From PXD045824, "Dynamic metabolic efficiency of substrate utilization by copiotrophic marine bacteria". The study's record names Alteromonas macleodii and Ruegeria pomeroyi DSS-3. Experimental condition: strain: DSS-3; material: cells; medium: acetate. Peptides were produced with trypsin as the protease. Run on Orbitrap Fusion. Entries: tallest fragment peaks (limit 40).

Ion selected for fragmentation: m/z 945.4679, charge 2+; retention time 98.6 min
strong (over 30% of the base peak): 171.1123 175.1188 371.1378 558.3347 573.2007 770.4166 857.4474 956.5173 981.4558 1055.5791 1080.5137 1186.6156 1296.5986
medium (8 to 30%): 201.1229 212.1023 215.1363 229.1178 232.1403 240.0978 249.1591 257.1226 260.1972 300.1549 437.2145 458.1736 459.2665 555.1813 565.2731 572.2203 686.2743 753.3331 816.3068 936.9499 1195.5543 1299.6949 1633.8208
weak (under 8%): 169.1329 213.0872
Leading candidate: QQMSDLMVVSPDVGGVAR as its M+1 isotope 90%
Mods: none | Chemical formula: C78H133N23O27S2 | Calculated mass: 1887.9183 Da | Share of listed intensity explained: 70% | Bond coverage: 10 of 17 | Order taken from the database: M3-D5, P11-D12, G14-A17
Fragment matches: y9 = 857.4474 | y1 = 175.1188 | y10 = 956.5173 | y11 = 1055.5791 | y12 = 1186.6156 | internal VA = 171.1123 | y6 = 558.3347 | b3-NH3 = 371.1378 | b5-NH3 = 573.2007 | y8 = 770.4166 | b2 = 257.1226 | b2-NH3 = 240.0978 | b6-NH3 = 686.2743 | y13 = 1299.6949 | y5 = 459.2665 | internal DL = 229.1178 | b4-NH3 = 458.1736 | b5-H2O = 572.2203 | internal DL-CO = 201.1229 | internal PD = 213.0872